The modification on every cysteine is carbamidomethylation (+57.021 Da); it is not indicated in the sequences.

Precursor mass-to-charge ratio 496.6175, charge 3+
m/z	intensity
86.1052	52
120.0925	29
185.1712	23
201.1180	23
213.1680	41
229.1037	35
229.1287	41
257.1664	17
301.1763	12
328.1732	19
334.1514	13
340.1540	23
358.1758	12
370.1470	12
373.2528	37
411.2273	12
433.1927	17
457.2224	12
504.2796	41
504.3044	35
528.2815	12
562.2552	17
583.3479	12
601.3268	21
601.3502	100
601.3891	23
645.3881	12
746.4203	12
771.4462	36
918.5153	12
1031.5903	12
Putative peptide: VLEDIFGLPMVVR [very strong]
Mods: none
Molecular formula: C69H114N16O18S
Theoretical neutral mass: 1486.8218 Da
Precursor mass error: +6.0 ppm
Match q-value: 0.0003
From protein: 3-deoxy-manno-octulosonate cytidylyltransferase (kdsB, O25016)
Taxon: Helicobacter pylori
Order not fixed by the main ion series: V1-L2, E3-D4, G7-L8, V11-R13
Identified fragments:
86.1052	52	?
120.0925	29	?
185.1712	23	a2
201.1180	23	?
213.1680	41	b2
229.1037	35	?
229.1287	41	?
257.1664	17	y2-NH3
301.1763	12	y5++
328.1732	19	?
334.1514	13	?
340.1540	23	?
358.1758	12	?
370.1470	12	?
373.2528	37	y3
411.2273	12	?
433.1927	17	?
457.2224	12	b4
504.2796	41	?
504.3044	35	y4
528.2815	12	?
562.2552	17	?
583.3479	12	?
601.3268	21	?
601.3502	100	y5
601.3891	23	?
645.3881	12	?
746.4203	12	?
771.4462	36	y7
918.5153	12	y8
1031.5903	12	y9

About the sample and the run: Sample conditions: organism: Helicobacter pylori. The proteins were cleaved with trypsin.